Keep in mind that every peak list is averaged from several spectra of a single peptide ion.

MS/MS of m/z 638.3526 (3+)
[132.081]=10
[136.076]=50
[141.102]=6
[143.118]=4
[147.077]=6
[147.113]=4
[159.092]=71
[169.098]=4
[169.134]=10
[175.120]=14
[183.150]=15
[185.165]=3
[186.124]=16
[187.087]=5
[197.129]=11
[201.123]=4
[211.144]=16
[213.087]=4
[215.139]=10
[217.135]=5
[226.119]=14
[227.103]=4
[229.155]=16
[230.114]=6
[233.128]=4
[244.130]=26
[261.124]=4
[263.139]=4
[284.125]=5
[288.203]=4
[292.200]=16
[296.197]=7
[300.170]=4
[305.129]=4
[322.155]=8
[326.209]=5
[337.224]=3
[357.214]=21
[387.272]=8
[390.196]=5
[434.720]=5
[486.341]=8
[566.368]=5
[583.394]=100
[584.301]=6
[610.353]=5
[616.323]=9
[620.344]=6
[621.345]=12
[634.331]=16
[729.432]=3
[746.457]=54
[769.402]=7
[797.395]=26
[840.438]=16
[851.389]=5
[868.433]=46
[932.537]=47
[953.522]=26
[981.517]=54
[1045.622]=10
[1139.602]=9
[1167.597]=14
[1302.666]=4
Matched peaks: 175.120 y1 +R | 288.203 y2 +L | 387.272 y3 +V | 486.341 y4 +V | 583.394 y5 +P | 292.200 y5++ | 746.457 y6 +Y | 932.537 y7 +W | 1045.622 y8 +L | 634.331 b6 | 797.395 b7 +Y | 868.433 b8 +A | 434.720 b8++ | 981.517 b9 +L | 1167.597 b10 +W | 584.301 b10++ | 566.368 y5-NH3 | 729.432 y6-NH3 | 616.323 b6-H2O | 390.196 b7-H2O++ | 769.402 a7 | 840.438 a8 | 953.522 a9 | 1139.602 a10 | 169.134 PV-CO internal | 197.129 PV internal | 230.114 ATG internal | 233.128 YP-CO internal | 261.124 YP internal | 296.197 PVV internal | 300.170 LW internal | 136.076 imm Y | 159.092 imm W
ID: RFATGTYALWYPVVLR
Match probability: 99%
Formula: C93H137N23O21
Bond coverage: 10 of 15
Order taken from the database: R1-T6

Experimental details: The sample under study is from Escherichia coli. Fragmentation type: HCD.